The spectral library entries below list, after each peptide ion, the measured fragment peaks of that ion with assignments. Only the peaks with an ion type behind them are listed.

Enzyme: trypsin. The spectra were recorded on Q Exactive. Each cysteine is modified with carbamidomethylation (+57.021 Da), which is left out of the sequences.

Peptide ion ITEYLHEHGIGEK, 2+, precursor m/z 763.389
> 110.071:816 "imm H"
> 129.103:999 "y1-H2O+"
> 130.087:376 "y1-NH3+"
> 136.076:307 "imm Y"
> 147.113:953 "y1+"
> 187.144:285 "a2+"
> 197.129:825 "b2-H2O+"
> 203.104:205 "internal TE-CO"
> 215.139:288 "b2+"
> 231.098:446 "internal TE"
> 326.173:530 "b3-H2O+"
> 333.178:697 "y3+"
> 503.281:353 "y5+"
> 640.339:913 "y6+"
> 906.440:656 "y8+"
Certainty: 99%

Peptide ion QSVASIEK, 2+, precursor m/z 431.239
> 101.071:89 "a1+"
> 102.056:181 "imm E"
> 129.103:872 "y1-H2O+"
> 147.113:999 "y1+"
> 198.088:356 "b2-H2O+"
> 199.073:55 "b2-NH3+"
> 216.098:53 "b2+"
> 258.145:524 "y2-H2O+"
> 276.156:274 "y2+"
> 297.156:56 "b3-H2O+"
> 298.140:44 "b3-NH3+"
> 315.178:51 "y6-NH3++"
> 368.193:44 "b4-H2O+"
> 389.236:46 "y3+"
> 455.226:65 "b5-H2O+"
> 476.272:195 "y4+"
> 547.313:252 "y5+"
> 646.378:58 "y6+"
Certainty: 99%

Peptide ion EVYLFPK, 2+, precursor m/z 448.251
> 102.056:86 "a1+"
> 120.081:386 "imm F"
> 129.103:326 "y1-H2O+"
> 130.086:152 "y1-NH3+"
> 136.076:999 "imm Y"
> 147.113:260 "y1+"
> 201.124:247 "a2+"
> 217.135:30 "internal FP-CO"
> 226.155:134 "y2-H2O+"
> 233.165:30 "internal LF-CO"
> 244.166:820 "y2+"
> 245.129:35 "internal FP"
> 249.161:137 "internal YL-CO"
> 261.159:27 "internal LF"
> 263.139:24 "internal VY"
> 277.155:76 "internal YL"
> 374.173:22 "b3-H2O+"
> 391.236:233 "y3+"
> 504.323:26 "y4+"
> 667.384:36 "y5+"
Certainty: 98%